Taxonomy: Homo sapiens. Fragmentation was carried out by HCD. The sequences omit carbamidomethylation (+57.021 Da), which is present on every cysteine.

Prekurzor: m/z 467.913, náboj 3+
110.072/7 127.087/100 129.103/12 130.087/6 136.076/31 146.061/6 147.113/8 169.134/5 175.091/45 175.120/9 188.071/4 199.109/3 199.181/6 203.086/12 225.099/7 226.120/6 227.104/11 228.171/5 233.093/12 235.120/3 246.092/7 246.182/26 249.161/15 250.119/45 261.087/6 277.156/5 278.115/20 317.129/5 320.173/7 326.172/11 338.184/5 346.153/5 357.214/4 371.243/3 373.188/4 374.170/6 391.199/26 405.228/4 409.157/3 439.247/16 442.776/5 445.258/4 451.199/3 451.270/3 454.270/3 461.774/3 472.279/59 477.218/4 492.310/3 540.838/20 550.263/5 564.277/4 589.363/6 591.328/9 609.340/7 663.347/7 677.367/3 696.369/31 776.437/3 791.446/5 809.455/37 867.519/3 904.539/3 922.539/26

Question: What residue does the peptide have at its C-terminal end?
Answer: K, lysine.

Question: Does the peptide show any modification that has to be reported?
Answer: No, none.

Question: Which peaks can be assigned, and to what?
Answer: 147.11: y(1); 246.18: y(2); 472.28: y(4); 609.34: y(5); 696.37: y(6); 809.46: y(7); 405.23: y(7)++; 922.54: y(8); 461.77: y(8)++; 203.09: b(2); 317.13: b(3); 129.10: y(1)-H2O; 130.09: y(1)-NH3; 228.17: y(2)-H2O; 357.21: y(3)-H2O; 454.27: y(4)-H2O; 591.33: y(5)-H2O; 791.45: y(7)-H2O; 175.09: a(2); 199.11: internal PE-CO; 225.10: internal SH; 227.10: internal PE; 235.12: internal HP; 246.09: internal MN; 249.16: internal YL-CO; 250.12: internal NY-CO; 277.16: internal YL; 278.12: internal NY; 320.17: internal LSH-H2O; 326.17: internal PEV; 338.18: internal LSH; 391.20: internal NYL; 409.16: internal MNY; 451.20: internal SHPE; 451.27: internal LLSH; 110.07: imm. H; 136.08: imm. Y

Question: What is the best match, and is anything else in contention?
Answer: AMNYLLSHPEVK (very high, 99%)